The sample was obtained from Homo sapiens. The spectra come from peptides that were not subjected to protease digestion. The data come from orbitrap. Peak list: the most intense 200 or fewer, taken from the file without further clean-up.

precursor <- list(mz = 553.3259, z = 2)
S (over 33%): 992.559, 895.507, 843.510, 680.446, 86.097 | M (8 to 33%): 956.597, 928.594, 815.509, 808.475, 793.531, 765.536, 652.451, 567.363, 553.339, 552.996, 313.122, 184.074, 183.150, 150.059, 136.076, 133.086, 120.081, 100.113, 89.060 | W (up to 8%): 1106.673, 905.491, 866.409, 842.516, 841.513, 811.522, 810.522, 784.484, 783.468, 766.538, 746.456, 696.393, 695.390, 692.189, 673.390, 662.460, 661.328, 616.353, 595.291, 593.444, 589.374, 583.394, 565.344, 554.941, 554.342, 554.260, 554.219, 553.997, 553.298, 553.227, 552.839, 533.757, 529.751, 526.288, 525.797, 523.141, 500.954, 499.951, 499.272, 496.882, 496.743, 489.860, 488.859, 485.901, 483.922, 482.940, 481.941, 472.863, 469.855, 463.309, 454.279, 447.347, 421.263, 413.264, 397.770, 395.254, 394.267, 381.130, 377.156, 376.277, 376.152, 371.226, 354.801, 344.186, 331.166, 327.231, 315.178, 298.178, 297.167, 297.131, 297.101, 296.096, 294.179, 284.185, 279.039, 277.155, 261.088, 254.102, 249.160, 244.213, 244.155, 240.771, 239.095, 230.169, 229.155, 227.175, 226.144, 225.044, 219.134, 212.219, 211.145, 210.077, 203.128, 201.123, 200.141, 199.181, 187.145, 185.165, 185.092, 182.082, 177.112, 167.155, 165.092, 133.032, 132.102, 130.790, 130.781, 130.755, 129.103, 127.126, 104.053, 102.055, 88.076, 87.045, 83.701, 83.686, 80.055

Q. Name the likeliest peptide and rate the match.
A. LPSLRILYM, 0.99

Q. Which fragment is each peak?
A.
86.097  L/I immonium
104.053  M immonium
136.076  Y immonium
150.059  y1
183.150  a2
185.092  PS internal
199.181  IL-CO internal
201.123  SL internal
211.145  b2
227.175  IL internal
249.160  LY-CO internal
277.155  LY internal
284.185  b5++
298.178  b3
313.122  y2
454.279  PSLR internal
567.363  b5
652.451  a6
680.446  b6
695.390  y5
696.393  y5 13C
765.536  a7
766.538  a7 13C
793.531  b7
808.475  y6
895.507  y7
928.594  a8
956.597  b8
992.559  y8

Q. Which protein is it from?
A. Cytochrome c oxidase subunit 2 (MT-CO2, P00403), residues 78 to 86.

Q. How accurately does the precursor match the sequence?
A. The expected m/z is 553.3255, making the error +0.6 ppm.